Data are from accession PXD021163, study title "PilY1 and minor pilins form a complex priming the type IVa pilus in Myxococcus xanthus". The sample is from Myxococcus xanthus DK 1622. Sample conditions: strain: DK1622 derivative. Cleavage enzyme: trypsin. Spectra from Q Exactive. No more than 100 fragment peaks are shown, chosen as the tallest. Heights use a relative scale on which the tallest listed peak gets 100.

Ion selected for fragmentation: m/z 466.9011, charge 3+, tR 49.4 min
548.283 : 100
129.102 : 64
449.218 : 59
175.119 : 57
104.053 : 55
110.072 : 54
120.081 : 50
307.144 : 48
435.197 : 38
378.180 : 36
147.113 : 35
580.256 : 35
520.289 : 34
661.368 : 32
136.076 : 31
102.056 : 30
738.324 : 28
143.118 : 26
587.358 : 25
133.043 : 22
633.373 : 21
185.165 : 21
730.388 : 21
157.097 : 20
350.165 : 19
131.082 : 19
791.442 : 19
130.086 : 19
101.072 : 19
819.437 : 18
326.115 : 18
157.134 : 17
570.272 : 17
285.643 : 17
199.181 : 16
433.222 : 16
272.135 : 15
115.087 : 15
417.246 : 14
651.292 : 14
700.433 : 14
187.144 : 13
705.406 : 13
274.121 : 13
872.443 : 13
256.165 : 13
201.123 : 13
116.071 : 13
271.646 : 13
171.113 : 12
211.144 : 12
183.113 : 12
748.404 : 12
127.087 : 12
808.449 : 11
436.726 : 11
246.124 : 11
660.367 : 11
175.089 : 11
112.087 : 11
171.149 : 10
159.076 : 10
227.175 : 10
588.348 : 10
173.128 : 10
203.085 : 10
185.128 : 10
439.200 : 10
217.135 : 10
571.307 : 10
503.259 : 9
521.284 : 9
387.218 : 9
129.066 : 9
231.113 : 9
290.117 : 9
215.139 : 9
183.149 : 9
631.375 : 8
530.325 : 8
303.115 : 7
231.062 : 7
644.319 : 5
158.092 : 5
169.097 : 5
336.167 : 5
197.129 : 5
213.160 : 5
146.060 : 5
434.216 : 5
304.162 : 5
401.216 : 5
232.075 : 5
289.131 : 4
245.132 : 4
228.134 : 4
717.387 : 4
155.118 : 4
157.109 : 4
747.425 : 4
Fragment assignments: 147.113 y1 +K, 307.144 y2 +C[+57.0215], 378.180 y3 +A, 449.218 y4 +A, 580.256 y5 +M, 651.292 y6 +A, 738.324 y7 +S, 272.135 b2 +RD, 435.197 b3 +Y, 548.283 b4 +L, 661.368 b5 +L, 748.404 b6 +S, 819.437 b7 +A, 129.102 y1-18, 130.086 y1-17, 289.131 y2-18, 290.117 y2-17, 730.388 b6-18, 401.216 b7-18^2, 520.289 a4, 633.373 a5, 791.442 a7, 274.121 internal AMA, 303.115 internal AAC[+57.0215], 104.053 imm M, 112.087 imm R-17, 133.043 imm C(cam), 136.076 imm Y
Likeliest peptide: RDYLLSAMAAC[+57.0215]K
Reliability: 0.99
Lower-ranked matches: none close
Chemical formula: C59H99N17O18S2; Calculated monoisotopic mass: 1397.6795 Da; Precursor error: +1.4 ppm; Matched intensity: 46%; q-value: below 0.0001; From protein: Cyclic nucleotide-binding domain protein (MXAN_2521, Q1D9D3); Organism: Myxococcus xanthus; Measured neutral mass: 1397.681 Da; Order not shown by the fragments: R1-D2